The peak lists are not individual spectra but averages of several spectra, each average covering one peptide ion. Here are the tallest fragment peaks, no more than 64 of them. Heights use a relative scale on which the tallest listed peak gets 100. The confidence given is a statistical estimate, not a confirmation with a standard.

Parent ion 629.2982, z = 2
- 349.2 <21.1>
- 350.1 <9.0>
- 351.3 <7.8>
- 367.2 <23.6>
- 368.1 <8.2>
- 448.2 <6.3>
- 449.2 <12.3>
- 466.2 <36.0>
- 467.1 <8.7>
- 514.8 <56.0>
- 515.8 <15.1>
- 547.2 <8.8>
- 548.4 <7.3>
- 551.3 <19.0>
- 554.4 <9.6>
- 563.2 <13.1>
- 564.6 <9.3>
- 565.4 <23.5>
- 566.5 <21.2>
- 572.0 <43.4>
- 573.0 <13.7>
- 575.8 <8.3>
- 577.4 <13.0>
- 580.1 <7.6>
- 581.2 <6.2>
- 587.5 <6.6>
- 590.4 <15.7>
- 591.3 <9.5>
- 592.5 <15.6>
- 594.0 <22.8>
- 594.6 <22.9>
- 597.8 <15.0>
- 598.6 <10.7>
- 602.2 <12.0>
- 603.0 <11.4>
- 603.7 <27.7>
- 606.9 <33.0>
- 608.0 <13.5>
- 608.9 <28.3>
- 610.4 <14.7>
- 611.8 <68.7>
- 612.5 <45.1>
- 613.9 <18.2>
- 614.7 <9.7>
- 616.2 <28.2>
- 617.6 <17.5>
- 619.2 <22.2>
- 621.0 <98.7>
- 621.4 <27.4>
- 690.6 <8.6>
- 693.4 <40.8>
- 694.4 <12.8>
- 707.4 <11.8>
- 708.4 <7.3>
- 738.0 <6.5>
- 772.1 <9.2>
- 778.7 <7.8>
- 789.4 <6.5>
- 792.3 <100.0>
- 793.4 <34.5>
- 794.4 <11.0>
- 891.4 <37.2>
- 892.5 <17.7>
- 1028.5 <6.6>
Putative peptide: DNHVVAAGSMEK
P(correct): 99%
Molecular formula: C51H84N16O19S
Calculated mass: 1256.5819 Da
Share of listed intensity explained: 39%
Bond coverage: 6 of 11
Taxon: Rattus norvegicus
Stretches of unproven order: G8-K12
Labelled peaks: 551.3 y5, 693.4 y7, 792.3 y8, 891.4 y9, 1028.5 y10, 514.8 y10++, 572.0 y11++, 367.2 b3, 466.2 b4, 565.4 b5, 707.4 b7, 349.2 b3-H2O, 448.2 b4-H2O, 449.2 b4-NH3, 368.1 b3 M+1, 467.1 b4 M+1, 694.4 y7 M+1, 793.4 y8 M+1, 892.5 y9 M+1

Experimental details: The material is from Rattus norvegicus. Fragmentation method: CID. Low-resolution MS/MS; allow 0.5 m/z on fragment masses.